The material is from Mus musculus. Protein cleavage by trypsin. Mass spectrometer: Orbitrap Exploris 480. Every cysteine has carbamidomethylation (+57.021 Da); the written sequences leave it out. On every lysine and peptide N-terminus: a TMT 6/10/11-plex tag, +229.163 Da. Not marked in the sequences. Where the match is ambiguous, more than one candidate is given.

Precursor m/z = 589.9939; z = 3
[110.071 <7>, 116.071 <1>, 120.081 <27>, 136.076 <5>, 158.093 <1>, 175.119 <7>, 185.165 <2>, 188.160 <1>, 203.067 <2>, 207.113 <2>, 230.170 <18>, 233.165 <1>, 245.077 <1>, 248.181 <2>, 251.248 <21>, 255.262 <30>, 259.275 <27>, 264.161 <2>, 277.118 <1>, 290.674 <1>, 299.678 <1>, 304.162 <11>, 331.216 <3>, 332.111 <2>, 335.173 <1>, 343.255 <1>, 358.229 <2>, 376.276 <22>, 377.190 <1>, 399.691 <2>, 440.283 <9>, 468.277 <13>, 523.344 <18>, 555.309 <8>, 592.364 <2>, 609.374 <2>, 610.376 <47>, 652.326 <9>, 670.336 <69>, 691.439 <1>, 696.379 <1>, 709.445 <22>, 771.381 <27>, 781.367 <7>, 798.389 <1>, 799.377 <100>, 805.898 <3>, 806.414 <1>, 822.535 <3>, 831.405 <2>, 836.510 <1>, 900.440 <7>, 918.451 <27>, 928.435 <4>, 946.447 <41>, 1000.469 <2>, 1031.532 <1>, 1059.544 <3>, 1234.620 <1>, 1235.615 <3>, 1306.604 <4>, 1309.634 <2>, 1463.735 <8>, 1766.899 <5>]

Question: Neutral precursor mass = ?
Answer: Neutral mass = 3 × (m/z − 1.00728) = 1766.960 Da.

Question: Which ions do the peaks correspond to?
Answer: 376.276 -> y1+, 523.344 -> y2+, 610.376 -> y3+, 709.445 -> y4+, 822.535 -> y5+, 331.216 -> b1+, 468.277 -> b2+, 555.309 -> b3+, 670.336 -> b4+, 799.377 -> b5+, 946.447 -> b6+, 592.364 -> y3-H2O+, 691.439 -> y4-H2O+, 652.326 -> b4-H2O+, 781.367 -> b5-H2O+, 928.435 -> b6-H2O+, 440.283 -> a2+, 771.381 -> a5+, 918.451 -> a6+, 203.067 -> int(SD), 245.077 -> int(DQ[+0.9840]), 277.118 -> int(Q[+0.9840]F), 332.111 -> int(SDQ[+0.9840]), 110.071 -> imm. H, 120.081 -> imm. F, 230.170 -> intact tag

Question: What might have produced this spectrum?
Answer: THSDQ[+0.9840]FLVSFK - 99%

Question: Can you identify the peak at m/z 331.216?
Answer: m/z 331.216 corresponds to b1+, i.e. the first residue (T), charge 1+.

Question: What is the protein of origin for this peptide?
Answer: ATP synthase F(1) complex subunit gamma, mitochondrial (Atp5f1c, Q91VR2), residues 144 to 154.